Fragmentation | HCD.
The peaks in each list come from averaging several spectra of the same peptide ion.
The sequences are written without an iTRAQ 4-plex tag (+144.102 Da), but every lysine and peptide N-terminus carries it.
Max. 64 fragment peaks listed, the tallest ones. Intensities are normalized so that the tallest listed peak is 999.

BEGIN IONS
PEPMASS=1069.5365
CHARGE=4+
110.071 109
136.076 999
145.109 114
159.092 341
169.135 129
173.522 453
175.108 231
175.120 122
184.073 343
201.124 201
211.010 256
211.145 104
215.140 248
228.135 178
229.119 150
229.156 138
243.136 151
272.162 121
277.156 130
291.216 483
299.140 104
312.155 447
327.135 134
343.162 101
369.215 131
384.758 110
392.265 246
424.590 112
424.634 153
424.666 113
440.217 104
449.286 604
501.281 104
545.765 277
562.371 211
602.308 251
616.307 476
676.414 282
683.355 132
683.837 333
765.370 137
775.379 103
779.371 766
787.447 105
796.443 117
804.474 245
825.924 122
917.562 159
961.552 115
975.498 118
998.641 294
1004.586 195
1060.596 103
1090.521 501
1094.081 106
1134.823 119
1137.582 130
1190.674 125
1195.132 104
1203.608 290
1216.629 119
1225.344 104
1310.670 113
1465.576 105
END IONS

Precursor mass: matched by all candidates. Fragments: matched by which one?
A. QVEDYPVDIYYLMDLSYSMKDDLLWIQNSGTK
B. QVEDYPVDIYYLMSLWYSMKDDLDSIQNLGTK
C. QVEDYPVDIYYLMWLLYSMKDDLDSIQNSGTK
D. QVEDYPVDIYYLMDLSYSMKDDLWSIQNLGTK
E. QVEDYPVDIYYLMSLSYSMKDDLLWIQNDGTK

QVEDYPVDIYYLMDLSYSMKDDLWSIQNLGTK, option D. Count the b and y ions that match: 13 for A, 14 for B, 9 for C, 17 for D and 9 for E.

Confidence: confident, 99%
Explained peaks:
Imm-Y: 136.076
whole tag: 145.109
Imm-W: 159.092
internal-LS: 201.124
internal-NL: 228.135
internal-VE: 229.119
internal-LGT: 272.162
internal-IY: 277.156
y1: 291.216
internal-YY-CO: 299.140
internal-PVD: 312.155
internal-YY: 327.135
y2: 392.265
internal-IYY: 440.217
y3: 449.286
b3: 501.281
y4: 562.371
b4: 616.307
y5: 676.414
b5: 779.371
y6-NH3: 787.447
y6: 804.474
y7: 917.562
b7: 975.498
y8: 1004.586
b8: 1090.521
y16^2: 1094.081
y17^2: 1137.582
y9: 1190.674
b9: 1203.608